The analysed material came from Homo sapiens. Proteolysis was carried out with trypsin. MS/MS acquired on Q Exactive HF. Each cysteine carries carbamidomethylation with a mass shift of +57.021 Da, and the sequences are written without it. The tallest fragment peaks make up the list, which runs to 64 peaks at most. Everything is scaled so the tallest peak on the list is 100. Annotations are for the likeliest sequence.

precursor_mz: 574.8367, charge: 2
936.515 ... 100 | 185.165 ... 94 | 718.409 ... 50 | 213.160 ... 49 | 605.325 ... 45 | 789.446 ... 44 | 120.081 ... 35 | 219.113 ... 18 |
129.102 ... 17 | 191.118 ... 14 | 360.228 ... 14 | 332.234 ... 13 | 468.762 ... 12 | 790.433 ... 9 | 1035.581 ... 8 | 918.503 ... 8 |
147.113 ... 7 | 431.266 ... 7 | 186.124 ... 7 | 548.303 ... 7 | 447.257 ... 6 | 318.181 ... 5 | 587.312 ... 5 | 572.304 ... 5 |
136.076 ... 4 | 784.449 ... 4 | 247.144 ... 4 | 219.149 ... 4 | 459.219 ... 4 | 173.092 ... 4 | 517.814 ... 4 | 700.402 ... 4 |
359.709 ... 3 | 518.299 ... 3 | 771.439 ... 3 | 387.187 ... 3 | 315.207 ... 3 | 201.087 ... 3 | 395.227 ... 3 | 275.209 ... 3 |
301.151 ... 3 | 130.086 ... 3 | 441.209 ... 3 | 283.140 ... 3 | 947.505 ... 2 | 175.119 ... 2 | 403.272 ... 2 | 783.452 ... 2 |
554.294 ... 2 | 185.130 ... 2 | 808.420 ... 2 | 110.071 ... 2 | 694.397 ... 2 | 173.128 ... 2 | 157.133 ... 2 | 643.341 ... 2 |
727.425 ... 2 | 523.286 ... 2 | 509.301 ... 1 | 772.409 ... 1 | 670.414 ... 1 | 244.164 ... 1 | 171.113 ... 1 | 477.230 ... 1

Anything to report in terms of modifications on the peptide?
No, none.

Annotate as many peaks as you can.
936.515,y9
185.165,a2
718.409,y7
213.160,b2
605.325,y6
789.446,y8
120.081,Imm-F
219.113,internal-FA
129.102,y1-18
191.118,internal-FA-28
360.228,b3
468.762,y9^2
1035.581,y10
918.503,y9-18
147.113,y1
431.266,b4
186.124,internal-GK
548.303,y5
447.257,y4
318.181,internal-VFA
587.312,y6-18
247.144,internal-VF
219.149,internal-VF-28
700.402,y7-18
359.709,y7^2
518.299,y10^2
771.439,y8-18
387.187,internal-LGTD
315.207,y3-17
395.227,y8^2
275.209,y2
301.151,internal-DGK
130.086,y1-17
403.272,a4
185.130,internal-AL
157.133,internal-AL-28
171.113,internal-LG

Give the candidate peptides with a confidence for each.
- LVFALGTDGKK | 99%

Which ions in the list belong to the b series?
b2, b3 and b4.

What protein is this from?
Laminin subunit alpha-3 (LAMA3, Q16787), residues 3044 to 3054.

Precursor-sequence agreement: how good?
The m/z calculates to 574.8373, so the error is -1.1 ppm.

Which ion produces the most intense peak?
The peak at m/z 936.515 is the ion y9, which here means the last 9 residues (FALGTDGKK), charge 1+.